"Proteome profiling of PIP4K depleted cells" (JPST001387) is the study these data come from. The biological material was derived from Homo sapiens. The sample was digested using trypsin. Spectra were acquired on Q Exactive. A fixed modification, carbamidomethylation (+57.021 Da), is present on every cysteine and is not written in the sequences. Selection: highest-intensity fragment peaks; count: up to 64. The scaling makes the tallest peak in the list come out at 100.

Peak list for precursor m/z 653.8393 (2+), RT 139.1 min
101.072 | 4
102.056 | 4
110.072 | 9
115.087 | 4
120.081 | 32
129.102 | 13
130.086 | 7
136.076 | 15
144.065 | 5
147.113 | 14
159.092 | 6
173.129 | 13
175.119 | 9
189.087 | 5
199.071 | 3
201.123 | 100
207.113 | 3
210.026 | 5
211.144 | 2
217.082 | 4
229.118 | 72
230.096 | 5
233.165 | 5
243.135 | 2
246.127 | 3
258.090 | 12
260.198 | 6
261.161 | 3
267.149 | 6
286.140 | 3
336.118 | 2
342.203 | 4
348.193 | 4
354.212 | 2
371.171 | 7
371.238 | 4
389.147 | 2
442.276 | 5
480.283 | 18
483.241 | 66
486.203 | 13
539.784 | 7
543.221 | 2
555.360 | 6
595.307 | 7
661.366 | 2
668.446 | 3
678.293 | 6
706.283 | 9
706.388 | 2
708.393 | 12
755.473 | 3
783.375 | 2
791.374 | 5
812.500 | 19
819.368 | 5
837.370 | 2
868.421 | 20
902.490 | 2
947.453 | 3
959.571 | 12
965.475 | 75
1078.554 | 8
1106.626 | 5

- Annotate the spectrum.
  147.113 (y1), 260.198 (y2), 480.283 (y4), 595.307 (y5), 708.393 (y6), 868.421 (y7), 965.475 (y8), 483.241 (y8(2+)), 1078.554 (y9), 539.784 (y9(2+)), 229.118 (b2), 342.203 (b3), 129.102 (y1-18), 130.086 (y1-17), 201.123 (a2), 211.144 (LP internal), 230.096 (PC-28 internal), 258.090 (PC internal), 286.140 (LDG internal), 336.118 (DGY internal), 371.171 (LPC internal), 389.147 (CLD internal), 486.203 (PCLD internal), 543.221 (PCLDG internal), 706.283 (PCLDGY internal), 136.076 (Y immonium)

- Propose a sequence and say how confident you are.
  DILPCLDGYLK
P(correct): 99%
Lower-ranked matches: none in contention